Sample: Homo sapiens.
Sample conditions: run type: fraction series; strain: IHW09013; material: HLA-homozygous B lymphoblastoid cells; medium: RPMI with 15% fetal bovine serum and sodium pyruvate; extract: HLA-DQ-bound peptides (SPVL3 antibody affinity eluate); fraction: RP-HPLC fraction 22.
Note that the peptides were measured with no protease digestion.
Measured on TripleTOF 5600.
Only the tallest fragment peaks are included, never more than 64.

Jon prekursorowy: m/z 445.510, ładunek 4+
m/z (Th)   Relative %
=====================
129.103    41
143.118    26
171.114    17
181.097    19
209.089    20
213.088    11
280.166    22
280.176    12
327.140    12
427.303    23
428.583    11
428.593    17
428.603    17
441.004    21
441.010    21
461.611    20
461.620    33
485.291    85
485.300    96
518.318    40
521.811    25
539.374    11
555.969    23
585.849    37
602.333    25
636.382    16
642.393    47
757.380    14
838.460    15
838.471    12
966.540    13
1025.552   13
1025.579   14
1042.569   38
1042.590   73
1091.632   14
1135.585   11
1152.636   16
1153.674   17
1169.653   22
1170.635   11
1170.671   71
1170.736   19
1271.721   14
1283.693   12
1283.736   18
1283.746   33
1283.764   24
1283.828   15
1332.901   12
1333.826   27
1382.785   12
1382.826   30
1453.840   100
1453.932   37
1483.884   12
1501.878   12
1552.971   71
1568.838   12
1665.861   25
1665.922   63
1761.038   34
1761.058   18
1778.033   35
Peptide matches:
- EPVAVLKANRVWGALR - high, 90%
Modified residues: none; Elemental formula: C81H135N25O20; Share of listed intensity explained: 46%; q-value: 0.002; Species: Homo sapiens; Order not fixed by the main ion series: E1-P2, A8-V11, W12-R16
Fragment annotation: internal VA-CO = 143.118; internal VA = 171.114; b2-H2O = 209.089; y11^3 = 428.593; precursor-H2O^4 = 441.010; y12^3 = 461.620; y13^3 = 485.300; y14^3 = 518.318; y9^2 = 521.811; y10^2 = 585.849; y5 = 602.333; y11^2 = 642.393; y9-NH3 = 1025.552; y9 = 1042.590; y10-NH3 = 1153.674; y10 = 1170.671; y11 = 1283.764; y12 = 1382.826; y13 = 1453.840; y14 = 1552.971